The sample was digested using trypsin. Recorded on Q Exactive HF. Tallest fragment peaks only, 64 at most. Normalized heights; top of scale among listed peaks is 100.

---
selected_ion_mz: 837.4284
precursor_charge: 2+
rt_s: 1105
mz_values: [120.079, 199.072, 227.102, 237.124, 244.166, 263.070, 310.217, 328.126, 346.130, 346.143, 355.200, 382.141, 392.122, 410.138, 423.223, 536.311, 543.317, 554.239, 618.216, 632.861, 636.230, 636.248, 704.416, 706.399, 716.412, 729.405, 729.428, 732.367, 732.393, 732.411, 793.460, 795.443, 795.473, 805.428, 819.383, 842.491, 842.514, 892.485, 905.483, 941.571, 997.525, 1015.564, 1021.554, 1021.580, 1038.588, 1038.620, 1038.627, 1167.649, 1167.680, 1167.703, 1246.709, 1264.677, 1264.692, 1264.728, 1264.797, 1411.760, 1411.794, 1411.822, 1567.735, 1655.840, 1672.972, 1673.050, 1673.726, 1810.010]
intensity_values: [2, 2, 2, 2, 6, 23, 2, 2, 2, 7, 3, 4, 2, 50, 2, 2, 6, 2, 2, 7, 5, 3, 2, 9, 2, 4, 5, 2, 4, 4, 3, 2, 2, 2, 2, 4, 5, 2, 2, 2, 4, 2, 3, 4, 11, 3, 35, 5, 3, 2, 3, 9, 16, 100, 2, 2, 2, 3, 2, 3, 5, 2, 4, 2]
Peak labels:
244.166,y(2)+
543.317,y(5)+
729.405,y(7)+
842.491,y(8)+
941.571,y(9)+
1038.620,y(10)+
1167.649,y(11)+
1264.728,y(12)+
632.861,y(12)++
1411.794,y(13)+
706.399,y(13)++
263.070,b(2)+
410.138,b(3)+
636.230,b(5)+
355.200,y(3)-H2O+
1021.580,y(10)-NH3+
1246.709,y(12)-H2O+
199.072,b(2)-CH4SO+
346.143,b(3)-CH4SO+
392.122,b(3)-H2O+
618.216,b(5)-H2O+
382.141,a(3)+
805.428,precursor-CH4SO++
227.102,internal PE
423.223,internal PEPV
536.311,internal PEPVI
120.079,imm F
Plausible peptides:
1. M(ox)DFPEPVISVAVEPK - 0.99
Molecular formula: C76H120N16O24S; Explained intensity: 62%; Backbone bonds with an ion: 9 of 14; Order taken from the database: M1-D2, S9-V10, A11-E13, P14-K15